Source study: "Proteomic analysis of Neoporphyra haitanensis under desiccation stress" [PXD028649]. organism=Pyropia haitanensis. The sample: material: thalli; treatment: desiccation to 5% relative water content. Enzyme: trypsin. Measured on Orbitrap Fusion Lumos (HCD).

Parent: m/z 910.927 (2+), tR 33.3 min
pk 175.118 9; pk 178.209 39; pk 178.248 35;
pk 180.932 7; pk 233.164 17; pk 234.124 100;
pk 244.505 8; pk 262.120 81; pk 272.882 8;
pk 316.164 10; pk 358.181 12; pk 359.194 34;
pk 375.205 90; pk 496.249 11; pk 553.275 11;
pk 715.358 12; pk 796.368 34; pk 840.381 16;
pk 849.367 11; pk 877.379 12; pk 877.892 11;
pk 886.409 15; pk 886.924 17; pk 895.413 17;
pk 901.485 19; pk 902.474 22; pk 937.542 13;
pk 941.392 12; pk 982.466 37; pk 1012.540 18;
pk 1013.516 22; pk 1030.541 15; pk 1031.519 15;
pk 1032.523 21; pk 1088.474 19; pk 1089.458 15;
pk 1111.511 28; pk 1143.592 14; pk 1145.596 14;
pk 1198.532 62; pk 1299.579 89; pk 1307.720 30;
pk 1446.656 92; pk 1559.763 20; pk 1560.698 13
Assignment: NFLFTSESVNEGHPDK
Match probability: 0.99
Next best: nothing close
Matched intensity: 59%; Cleavages seen: 11 of 15; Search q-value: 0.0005; Residues whose order the peaks leave open: N1-F2, N10-E11, P14-K16
Peak labels: {"a2": 234.124, "b2": 262.120, "b3-NH3": 358.181, "y3": 359.194, "b3": 375.205, "y4": 496.249, "y5": 553.275, "y7": 796.368, "y8": 895.413, "y9": 982.466, "y10": 1111.511, "y11": 1198.532, "y12": 1299.579, "y13": 1446.656, "y14": 1559.763}